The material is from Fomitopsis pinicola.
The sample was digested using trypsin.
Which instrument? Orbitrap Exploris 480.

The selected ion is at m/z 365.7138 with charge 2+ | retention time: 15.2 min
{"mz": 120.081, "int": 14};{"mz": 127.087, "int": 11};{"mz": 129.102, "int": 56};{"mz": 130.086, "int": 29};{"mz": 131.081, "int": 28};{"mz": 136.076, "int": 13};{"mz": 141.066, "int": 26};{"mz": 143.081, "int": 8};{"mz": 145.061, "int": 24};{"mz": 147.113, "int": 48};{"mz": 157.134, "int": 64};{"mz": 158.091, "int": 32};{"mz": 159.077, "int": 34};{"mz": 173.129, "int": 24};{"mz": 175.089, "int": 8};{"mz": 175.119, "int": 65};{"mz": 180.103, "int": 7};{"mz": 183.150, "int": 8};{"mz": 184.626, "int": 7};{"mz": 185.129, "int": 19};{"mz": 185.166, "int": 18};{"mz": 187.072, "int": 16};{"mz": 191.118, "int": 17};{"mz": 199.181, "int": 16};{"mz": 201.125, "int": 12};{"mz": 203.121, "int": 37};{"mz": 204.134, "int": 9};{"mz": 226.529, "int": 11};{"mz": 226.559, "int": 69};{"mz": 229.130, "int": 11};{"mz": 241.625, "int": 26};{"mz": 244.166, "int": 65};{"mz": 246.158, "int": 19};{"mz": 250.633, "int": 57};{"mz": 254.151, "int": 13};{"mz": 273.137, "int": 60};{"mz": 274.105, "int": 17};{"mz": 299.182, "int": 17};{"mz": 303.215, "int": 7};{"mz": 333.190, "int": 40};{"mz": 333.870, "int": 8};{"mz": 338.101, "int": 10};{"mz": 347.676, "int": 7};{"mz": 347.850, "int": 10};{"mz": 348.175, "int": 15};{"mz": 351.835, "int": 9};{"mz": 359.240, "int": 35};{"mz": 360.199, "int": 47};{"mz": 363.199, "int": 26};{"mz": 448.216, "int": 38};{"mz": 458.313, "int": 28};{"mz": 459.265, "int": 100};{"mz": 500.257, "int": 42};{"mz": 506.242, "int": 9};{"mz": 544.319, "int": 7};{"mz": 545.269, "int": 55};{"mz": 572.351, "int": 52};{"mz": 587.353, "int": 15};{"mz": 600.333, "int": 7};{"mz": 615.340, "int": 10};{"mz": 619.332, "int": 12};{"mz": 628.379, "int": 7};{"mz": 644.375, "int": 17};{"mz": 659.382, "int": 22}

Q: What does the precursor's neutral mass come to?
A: 729.413 Da, i.e. (m/z − 1.00728) × 2.

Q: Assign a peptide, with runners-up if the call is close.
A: ASIVNAR
Estimated probability: 99%

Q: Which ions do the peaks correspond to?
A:
131.081 → a2
141.066 → b2-H2O
158.091 → y1-NH3
159.077 → b2
175.119 → y1
229.130 → y2-NH3
244.166 → a3
246.158 → y2
254.151 → b3-H2O
360.199 → y3
459.265 → y4
572.351 → y5
659.382 → y6